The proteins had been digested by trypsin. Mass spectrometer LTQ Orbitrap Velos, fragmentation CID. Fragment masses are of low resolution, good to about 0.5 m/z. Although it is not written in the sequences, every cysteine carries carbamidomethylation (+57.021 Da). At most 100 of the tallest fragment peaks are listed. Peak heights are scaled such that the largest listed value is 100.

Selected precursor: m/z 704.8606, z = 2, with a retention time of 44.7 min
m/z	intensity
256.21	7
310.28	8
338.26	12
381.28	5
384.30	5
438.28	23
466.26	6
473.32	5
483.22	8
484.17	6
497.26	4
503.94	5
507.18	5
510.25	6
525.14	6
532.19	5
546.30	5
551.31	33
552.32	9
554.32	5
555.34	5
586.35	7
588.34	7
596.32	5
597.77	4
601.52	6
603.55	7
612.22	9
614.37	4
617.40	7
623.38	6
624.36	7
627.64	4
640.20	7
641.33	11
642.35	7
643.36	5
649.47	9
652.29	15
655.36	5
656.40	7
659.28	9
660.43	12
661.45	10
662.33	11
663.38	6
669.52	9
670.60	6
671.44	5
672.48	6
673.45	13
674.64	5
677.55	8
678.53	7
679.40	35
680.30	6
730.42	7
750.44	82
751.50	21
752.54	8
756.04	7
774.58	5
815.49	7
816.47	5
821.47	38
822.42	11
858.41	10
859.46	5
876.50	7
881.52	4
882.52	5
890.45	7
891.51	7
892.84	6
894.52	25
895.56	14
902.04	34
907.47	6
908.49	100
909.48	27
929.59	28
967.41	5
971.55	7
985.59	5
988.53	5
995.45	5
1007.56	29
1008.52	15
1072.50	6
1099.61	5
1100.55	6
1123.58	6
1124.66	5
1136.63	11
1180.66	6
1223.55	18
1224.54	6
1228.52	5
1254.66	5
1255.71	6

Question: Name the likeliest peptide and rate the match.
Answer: GQSEVSAAQLQER[+6.0201], 0.99

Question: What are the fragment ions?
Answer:
y2+: 310.28
y3+: 438.28
a5+: 473.32
b5-H2O+: 483.22
y4+: 551.31
y4+ M+1: 552.32
b6+: 588.34
y11++: 612.22
b7-H2O+: 641.33
b7+: 659.28
y5-NH3+: 662.33
y5-NH3+ M+1: 663.38
y5+: 679.40
y5+ M+1: 680.30
b8+: 730.42
y6+: 750.44
y6+ M+1: 751.50
y7+: 821.47
y7+ M+1: 822.42
b9+: 858.41
b9+ M+1: 859.46
y8-H2O+: 890.45
y8-NH3+: 891.51
y8+: 908.49
y8+ M+1: 909.48
b10+: 971.55
y9+: 1007.56
y9+ M+1: 1008.52
b11+: 1099.61
y10+: 1136.63
y11+: 1223.55
y11+ M+1: 1224.54
b12+: 1228.52

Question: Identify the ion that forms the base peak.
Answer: The ion y8+ gives the peak at m/z 908.49; it corresponds to the last 8 residues (SAAQLQER), charge 1+.

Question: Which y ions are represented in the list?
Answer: y2, y3, y4, y5, y6, y7, y8, y9, y10 and y11.

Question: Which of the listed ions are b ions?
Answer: b6, b7, b8, b9, b10, b11 and b12.